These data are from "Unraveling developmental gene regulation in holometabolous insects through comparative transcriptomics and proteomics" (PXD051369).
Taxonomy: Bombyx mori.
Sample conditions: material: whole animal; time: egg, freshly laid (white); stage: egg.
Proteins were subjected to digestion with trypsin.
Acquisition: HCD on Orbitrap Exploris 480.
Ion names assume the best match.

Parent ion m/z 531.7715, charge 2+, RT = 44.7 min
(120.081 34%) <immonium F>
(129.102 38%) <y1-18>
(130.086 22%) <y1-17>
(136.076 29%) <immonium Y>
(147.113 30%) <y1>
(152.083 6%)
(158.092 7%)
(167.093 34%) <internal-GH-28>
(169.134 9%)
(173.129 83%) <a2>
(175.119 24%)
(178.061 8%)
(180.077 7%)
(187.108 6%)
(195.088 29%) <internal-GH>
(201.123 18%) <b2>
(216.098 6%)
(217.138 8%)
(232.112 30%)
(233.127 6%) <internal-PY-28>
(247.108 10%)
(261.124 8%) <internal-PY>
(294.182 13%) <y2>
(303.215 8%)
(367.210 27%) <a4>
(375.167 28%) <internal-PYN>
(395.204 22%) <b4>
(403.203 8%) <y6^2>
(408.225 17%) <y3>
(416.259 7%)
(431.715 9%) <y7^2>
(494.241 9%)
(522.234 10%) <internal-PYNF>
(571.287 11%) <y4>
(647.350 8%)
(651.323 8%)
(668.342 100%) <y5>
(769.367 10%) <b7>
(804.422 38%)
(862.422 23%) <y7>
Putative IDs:
* SLGHPYNFK (very strong, 99%)
Modified residues: none
Molecular formula: C50H71N13O13
Precursor error: -0.9 ppm
Explained intensity: 75%
Bonds covered: 7 of 8
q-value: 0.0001
Stretches of unproven order: S1-L2